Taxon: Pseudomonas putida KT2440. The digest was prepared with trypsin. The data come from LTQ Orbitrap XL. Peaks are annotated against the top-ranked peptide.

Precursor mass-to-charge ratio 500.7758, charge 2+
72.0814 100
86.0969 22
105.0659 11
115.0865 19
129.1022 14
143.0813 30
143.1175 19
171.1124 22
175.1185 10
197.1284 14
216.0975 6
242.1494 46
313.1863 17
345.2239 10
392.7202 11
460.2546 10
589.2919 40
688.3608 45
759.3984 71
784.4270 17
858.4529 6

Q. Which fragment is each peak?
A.
- y1, 175.1185
- y3, 345.2239
- y4, 460.2546
- y5, 589.2919
- y6, 688.3608
- y7, 759.3984
- b2, 143.0813
- b3, 242.1494
- b4, 313.1863
- a2, 115.0865
- internal-AV-CO, 143.1175
- internal-AV, 171.1124
- Imm-V, 72.0814

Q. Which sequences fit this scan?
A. AAVAVEDAVR
Match probability: 0.99

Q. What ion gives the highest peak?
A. At m/z 72.0814: Imm-V, corresponding to the immonium ion of valine.

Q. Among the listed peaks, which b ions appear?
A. b2, b3 and b4.

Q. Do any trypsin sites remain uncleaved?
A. No site was missed.

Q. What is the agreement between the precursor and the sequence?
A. That is an error of +2.1 ppm, since the calculated m/z is 500.7747.